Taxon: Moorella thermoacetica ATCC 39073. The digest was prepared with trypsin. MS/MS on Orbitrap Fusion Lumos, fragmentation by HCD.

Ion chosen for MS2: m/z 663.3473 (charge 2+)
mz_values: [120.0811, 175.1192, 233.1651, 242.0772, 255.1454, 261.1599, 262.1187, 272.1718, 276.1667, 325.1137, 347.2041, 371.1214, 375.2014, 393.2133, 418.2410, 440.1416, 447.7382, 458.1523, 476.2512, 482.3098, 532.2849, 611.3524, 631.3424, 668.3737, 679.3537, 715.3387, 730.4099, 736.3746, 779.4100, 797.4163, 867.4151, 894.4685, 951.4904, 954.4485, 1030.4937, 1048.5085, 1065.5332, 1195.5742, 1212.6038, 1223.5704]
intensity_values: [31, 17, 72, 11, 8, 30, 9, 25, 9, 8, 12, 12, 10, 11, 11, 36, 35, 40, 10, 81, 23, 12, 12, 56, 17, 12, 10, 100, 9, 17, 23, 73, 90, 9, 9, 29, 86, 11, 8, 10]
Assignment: LFNGPEGEPLPR (confidence 99%)
Share of listed intensity explained: 68%
Backbone bonds with an ion: 10 of 11
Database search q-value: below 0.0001
Order not shown by the fragments: P9-L10
Assigned peaks:
- 175.1192: y1
- 272.1718: y2
- 482.3098: y4
- 611.3524: y5
- 668.3737: y6
- 797.4163: y7
- 894.4685: y8
- 447.7382: y8++
- 951.4904: y9
- 476.2512: y9++
- 1065.5332: y10
- 1212.6038: y11
- 261.1599: b2
- 375.2014: b3
- 715.3387: b7
- 255.1454: y2-NH3
- 779.4100: y7-H2O
- 1048.5085: y10-NH3
- 1195.5742: y11-NH3
- 233.1651: a2
- 347.2041: a3
- 262.1187: internal FN
- 120.0811: imm. F